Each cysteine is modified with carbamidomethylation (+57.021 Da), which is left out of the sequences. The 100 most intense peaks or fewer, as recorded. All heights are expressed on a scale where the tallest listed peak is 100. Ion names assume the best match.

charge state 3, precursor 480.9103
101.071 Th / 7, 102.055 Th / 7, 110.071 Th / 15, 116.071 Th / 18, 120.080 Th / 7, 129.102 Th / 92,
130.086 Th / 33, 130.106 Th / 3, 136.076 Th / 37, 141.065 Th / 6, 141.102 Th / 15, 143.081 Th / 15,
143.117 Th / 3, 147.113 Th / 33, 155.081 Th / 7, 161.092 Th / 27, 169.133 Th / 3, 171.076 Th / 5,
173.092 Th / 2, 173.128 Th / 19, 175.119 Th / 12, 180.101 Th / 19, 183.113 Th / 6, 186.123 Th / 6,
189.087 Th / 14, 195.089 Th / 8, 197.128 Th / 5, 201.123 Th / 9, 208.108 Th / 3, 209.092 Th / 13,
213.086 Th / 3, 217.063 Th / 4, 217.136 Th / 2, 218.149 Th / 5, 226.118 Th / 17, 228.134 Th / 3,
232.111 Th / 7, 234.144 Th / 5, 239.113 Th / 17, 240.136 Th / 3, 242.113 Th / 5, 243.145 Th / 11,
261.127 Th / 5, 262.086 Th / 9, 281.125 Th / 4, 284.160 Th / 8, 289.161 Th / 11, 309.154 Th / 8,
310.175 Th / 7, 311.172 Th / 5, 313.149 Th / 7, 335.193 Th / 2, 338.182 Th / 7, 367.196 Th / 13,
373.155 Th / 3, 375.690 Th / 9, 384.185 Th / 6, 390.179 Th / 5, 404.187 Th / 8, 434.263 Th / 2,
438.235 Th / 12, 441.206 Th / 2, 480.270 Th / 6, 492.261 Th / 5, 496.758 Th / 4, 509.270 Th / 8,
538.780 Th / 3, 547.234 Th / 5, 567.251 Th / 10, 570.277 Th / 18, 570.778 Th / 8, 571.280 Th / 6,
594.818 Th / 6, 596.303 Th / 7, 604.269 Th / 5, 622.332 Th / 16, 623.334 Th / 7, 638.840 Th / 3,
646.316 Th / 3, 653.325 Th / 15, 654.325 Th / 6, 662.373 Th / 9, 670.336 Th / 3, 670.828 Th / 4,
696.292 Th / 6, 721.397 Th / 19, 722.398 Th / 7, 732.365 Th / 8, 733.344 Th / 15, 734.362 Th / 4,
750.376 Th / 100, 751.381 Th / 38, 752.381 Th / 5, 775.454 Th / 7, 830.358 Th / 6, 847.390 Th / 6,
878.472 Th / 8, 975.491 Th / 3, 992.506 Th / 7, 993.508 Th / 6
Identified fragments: 129.102 y1-H2O, 130.086 y1-NH3, 130.106 y1-H2O isotope, 136.076 imm. Y, 147.113 y1, 161.092 a2, 171.076 b2-H2O, 189.087 b2, 242.113 internal PGS, 284.160 b3-H2O, 310.175 y2, 313.149 internal PGSA, 367.196 y3, 375.690 y8^2, 384.185 internal PGSAA, 390.179 internal M(ox)NK, 438.235 y4, 441.206 internal PGSAAG, 496.758 y10^2, 509.270 y5, 570.277 y11^2, 570.778 y11^2 isotope, 571.280 y11^2 2nd isotope, 596.303 y6, 653.325 y7, 654.325 y7 isotope, 670.336 y13^2, 732.365 y8-H2O, 733.344 y8-NH3, 750.376 y8, 751.381 y8 isotope, 752.381 y8 2nd isotope, 878.472 y9, 975.491 y10-NH3, 992.506 y10, 993.508 y10 isotope
Ranking:
#1 TSLM(ox)NKPGSAAGYK, 0.99
Molecular formula: C61H101N17O21S
Precursor error: +0.8 ppm
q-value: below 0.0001
From protein: enoyl-CoA hydratase (MEDL_21747, A0A8S3RDS9)
Residues: 309-322
Stretches of unproven order: none

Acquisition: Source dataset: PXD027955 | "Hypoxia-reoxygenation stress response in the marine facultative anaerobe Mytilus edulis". Organism: Mytilus edulis. Experimental condition: material: digestive gland mitochondria; extract: phosphoprotein enrichment; treatment: normoxic control. The sample was digested using trypsin. Source instrument: Q Exactive.